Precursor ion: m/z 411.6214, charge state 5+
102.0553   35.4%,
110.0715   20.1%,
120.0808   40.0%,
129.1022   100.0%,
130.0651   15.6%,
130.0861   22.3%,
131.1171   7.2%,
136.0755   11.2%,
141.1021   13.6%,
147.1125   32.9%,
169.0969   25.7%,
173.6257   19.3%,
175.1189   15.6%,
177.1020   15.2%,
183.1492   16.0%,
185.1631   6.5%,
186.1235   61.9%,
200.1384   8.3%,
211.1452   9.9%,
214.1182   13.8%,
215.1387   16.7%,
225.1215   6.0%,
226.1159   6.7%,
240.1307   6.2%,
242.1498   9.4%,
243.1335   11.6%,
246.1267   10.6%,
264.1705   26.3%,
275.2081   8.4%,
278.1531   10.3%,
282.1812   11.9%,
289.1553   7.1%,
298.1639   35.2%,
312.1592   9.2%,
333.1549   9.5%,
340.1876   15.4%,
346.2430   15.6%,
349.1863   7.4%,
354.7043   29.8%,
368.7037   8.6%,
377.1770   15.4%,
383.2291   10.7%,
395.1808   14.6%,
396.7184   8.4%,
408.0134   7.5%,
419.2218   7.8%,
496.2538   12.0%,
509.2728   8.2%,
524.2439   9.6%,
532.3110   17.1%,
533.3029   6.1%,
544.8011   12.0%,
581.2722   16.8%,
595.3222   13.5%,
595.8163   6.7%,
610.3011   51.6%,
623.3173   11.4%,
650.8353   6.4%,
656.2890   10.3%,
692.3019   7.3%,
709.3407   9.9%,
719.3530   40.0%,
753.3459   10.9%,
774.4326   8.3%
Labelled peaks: {"147.1125": "y1", "275.2081": "y2", "346.2430": "y3", "173.6257": "y3++", "532.3110": "y5", "774.4326": "y7", "509.2728": "y9++", "544.8011": "y10++", "595.3222": "y11++", "524.2439": "b4", "623.3173": "b5", "312.1592": "b5++", "368.7037": "b6++", "289.1553": "b7+++", "129.1022": "y1-H2O", "130.0861": "y1-NH3", "650.8353": "y12-H2O++", "496.2538": "a4", "408.0134": "precursor-H2O^5", "102.0553": "Imm-E", "110.0715": "Imm-H"}
Candidate: HKEEVLETADKELGEAKK
Estimated probability: 99%
Alternative assignments: none
PTMs: none | Molecular formula: C88H148N24O32 | Intensity explained: 36% | Protein: Centrosomal protein of 135 kDa (CEP135, Q66GS9) | Position in protein: 332-349 | Measured neutral mass: 2053.071 Da | Order not shown by the fragments: H1-E4, D10-K11, E12-L13, G14-E15

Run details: organism=Homo sapiens. Sample details: material: ejaculated spermatozoa. Digest: trypsin. Fragmentation = HCD.